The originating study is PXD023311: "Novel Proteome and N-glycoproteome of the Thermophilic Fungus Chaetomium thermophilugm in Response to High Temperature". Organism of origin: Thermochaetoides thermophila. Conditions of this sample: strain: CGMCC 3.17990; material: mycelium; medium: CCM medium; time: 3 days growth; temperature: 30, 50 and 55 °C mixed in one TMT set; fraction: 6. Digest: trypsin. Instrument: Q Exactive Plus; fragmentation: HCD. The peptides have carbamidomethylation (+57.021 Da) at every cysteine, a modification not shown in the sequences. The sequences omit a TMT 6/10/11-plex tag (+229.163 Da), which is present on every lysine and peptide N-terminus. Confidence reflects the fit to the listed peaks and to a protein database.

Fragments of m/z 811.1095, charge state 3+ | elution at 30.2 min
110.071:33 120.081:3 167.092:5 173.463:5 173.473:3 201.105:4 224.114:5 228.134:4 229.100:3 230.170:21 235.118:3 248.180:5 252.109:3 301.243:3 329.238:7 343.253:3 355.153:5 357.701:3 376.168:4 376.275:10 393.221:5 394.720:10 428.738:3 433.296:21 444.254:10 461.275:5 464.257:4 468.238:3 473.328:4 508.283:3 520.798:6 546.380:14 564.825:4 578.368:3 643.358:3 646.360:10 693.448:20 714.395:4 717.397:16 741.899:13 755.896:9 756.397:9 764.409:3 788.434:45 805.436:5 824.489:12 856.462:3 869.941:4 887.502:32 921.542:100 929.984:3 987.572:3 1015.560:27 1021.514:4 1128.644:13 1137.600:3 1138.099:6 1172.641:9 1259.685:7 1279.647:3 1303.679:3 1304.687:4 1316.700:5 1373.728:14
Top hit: VSTEAAVQLMGGHPMFLGK - 99%
Mass error: -4.2 ppm; Intensity explained: 79%; Bonds covered: 16 of 18; Protein: Ornithine carbamoyltransferase, mitochondrial (CTHT_0008700, G0S045); Location: 93-111; Organism: Chaetomium thermophilum; Precursor neutral mass: 2430.307 Da; Order not shown by the fragments: S2-E4
Explained peaks:
- y1, 376.275
- y2, 433.296
- y3, 546.380
- y4, 693.448
- y5, 824.489
- y6, 921.542
- y6²⁺, 461.275
- y9, 1172.641
- y10, 1303.679
- b1, 329.238
- b4, 646.360
- b5, 717.397
- b6, 788.434
- b7, 887.502
- b8, 1015.560
- b9, 1128.644
- b10, 1259.685
- b11, 1316.700
- b12, 1373.728
- b13²⁺, 755.896
- b15²⁺, 869.941
- y12-NH3²⁺, 764.409
- a1, 301.243
- a8, 987.572
- p-NH3³⁺, 805.436
- PM-CO internal, 201.105
- VQ internal, 228.134
- PM internal, 229.100
- HP internal, 235.118
- GGH internal, 252.109
- PMF internal, 376.168
- imm. H, 110.071
- imm. F, 120.081
- intact tag, 230.170
- b13²⁺ 13C, 756.397
- y10 13C, 1304.687